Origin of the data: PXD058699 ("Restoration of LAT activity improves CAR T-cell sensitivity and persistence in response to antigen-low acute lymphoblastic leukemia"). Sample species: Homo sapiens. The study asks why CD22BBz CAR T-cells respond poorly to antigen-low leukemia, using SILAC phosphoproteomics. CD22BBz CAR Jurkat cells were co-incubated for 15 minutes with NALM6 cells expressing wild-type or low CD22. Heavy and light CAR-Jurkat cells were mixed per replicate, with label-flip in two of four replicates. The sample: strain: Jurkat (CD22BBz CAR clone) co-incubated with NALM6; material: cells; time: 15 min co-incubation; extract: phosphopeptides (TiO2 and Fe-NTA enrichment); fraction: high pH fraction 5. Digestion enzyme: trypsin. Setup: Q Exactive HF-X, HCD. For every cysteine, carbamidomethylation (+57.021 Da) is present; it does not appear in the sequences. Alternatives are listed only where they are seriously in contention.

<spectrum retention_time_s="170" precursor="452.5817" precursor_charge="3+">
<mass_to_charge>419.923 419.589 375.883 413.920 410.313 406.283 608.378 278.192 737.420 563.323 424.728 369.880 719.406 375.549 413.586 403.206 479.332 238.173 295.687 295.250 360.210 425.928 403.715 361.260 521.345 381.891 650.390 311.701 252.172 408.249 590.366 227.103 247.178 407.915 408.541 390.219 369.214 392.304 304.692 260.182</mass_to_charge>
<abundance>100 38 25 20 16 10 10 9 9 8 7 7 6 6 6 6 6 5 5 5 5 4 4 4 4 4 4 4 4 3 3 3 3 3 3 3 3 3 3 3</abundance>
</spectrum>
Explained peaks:
* 410.313 = y3
* 295.250 = b2
* 392.304 = b3
* 521.345 = b4
* 650.390 = b5
* 390.219 = b6 2+
* 479.332 = y4-H3PO4
* 608.378 = y5-H3PO4
* 304.692 = y5-H3PO4 2+
* 737.420 = y6-H3PO4
* 369.214 = y6-H3PO4 2+
* 252.172 = b4-H2O 2+
* 424.728 = b7-H3PO4 2+
* 419.923 = precursor-H3PO4 3+
* 227.103 = int PE
* 260.182 = int PR(+6.02)
Suggested sequence: R(+6.02)K(+4.03)PEEES(+79.97)PR(+6.02)K(+4.03) [99%]
Chemical formula: C40[13C]12H83[2H]8N18O21P; Theoretical neutral mass: 1354.7249 Da; Bonds covered: 6 of 9; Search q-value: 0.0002; Protein match: Nuclear autoantigenic sperm protein (NASP, P49321); Organism: Homo sapiens; Residues whose order the peaks leave open: R1-K2, P8-K10